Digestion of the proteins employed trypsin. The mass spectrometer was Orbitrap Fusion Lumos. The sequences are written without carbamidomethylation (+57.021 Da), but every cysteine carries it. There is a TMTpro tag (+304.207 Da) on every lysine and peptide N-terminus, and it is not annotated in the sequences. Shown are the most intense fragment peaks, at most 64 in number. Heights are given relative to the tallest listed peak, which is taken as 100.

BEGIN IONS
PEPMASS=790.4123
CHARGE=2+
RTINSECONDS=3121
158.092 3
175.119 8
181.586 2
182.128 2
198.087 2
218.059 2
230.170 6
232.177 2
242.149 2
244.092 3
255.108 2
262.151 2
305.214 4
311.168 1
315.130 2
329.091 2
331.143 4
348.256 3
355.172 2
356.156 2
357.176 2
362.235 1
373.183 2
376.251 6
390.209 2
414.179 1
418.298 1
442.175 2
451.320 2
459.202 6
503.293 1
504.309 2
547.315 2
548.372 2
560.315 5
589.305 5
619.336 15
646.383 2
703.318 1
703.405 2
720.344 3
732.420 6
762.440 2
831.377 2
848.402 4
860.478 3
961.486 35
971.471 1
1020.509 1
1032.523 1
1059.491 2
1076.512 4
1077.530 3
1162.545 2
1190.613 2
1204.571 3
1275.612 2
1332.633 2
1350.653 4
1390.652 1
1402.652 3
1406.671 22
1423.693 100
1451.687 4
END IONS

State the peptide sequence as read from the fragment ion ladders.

The precursor has m/z 790.4123 and charge 2+, which gives a neutral mass of 1578.810 Da.

In the y series, reading runs from the C-terminus and begins at water plus a proton (19.018):
y1 175.119: +156.101 = R
y2 262.151: +87.032 = S
y3 390.209: +128.058 = Q
y4 503.293: +113.084 = L/I
y5 560.315: +57.022 = G
y6 720.344: +160.029 = C(+57.02)
y7 848.402: +128.058 = Q
y8 961.486: +113.084 = L/I
y9 1076.512: +115.026 = D
y10 1204.571: +128.059 = Q
Interval from the last y ion to the full peptide (MH+): 375.25 = A with the terminal +304.21

The b-ion series, read from the N-terminus, with a start of 1.007 (one proton):
b1 376.251: +375.244 = A with the terminal +304.21
b2 504.309: +128.058 = Q
b3 619.336: +115.027 = D
b4 732.420: +113.084 = L/I
b5 860.478: +128.058 = Q
b6 1020.509: +160.031 = C(+57.02)
b7 1077.530: +57.021 = G
b8 1190.613: +113.083 = L/I
The whole peptide (MH+ - H2O) lies 371.19 above the last b ion, matching a gap (residues unknown)

The peptide that matches is AQDIQCGLQSR, with a calculated mass of 1578.811 Da. Caveat: nothing in these steps tells L from I.

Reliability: almost certain
Assignments: 175.12 y(1) +R; 262.15 y(2) +S; 390.21 y(3) +Q; 503.29 y(4) +L; 560.32 y(5) +G; 720.34 y(6) +C; 848.40 y(7) +Q; 961.49 y(8) +I; 1076.51 y(9) +D; 1204.57 y(10) +Q; 376.25 b(1) +A; 504.31 b(2) +Q; 619.34 b(3) +D; 732.42 b(4) +I; 860.48 b(5) +Q; 1020.51 b(6) +C; 1077.53 b(7) +G; 1190.61 b(8) +L; 158.09 y(1)-NH3; 373.18 y(3)-NH3; 703.32 y(6)-NH3; 831.38 y(7)-NH3; 1059.49 y(9)-NH3; 348.26 a(1); 331.14 int. CGL; 357.18 int. QDI; 459.20 int. IQCG; 305.21 tag ion